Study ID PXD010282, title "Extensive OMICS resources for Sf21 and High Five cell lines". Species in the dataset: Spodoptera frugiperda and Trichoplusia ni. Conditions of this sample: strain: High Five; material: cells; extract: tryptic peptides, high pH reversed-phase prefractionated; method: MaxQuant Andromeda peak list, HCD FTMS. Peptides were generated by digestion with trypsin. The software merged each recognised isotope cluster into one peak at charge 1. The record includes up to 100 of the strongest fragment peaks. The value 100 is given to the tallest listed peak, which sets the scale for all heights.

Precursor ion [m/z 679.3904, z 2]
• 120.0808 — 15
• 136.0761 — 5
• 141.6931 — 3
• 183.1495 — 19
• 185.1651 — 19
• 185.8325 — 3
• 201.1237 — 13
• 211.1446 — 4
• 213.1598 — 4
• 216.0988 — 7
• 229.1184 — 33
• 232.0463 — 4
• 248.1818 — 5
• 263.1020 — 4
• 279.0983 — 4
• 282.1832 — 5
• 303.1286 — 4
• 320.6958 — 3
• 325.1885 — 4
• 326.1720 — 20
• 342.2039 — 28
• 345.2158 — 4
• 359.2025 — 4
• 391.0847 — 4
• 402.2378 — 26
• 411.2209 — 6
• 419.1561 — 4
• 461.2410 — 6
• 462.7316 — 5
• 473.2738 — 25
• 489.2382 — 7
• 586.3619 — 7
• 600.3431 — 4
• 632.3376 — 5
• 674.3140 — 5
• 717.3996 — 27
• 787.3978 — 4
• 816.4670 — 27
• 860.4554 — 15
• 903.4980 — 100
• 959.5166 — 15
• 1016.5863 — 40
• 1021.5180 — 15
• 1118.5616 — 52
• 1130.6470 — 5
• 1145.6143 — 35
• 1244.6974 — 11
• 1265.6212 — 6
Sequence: IDLLSVMIAGPTK
Chance of being right: 0.99
Modified residues: none; Molecular formula: C61H108N14O18S; Calculated mass: 1356.7687 Da; Error: -1.8 ppm; Cleavages seen: 10 of 12; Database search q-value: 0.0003; Residues the ladder does not order: P11-K13
Interpreted peaks: 201.1237 (a2) | 229.1184 (b2) | 342.2039 (b3) | 345.2158 (y3) | 359.2025 (y7 2+) | 402.2378 (y4) | 473.2738 (y5) | 586.3619 (y6) | 717.3996 (y7) | 816.4670 (y8) | 903.4980 (y9) | 1016.5863 (y10) | 1244.6974 (y12)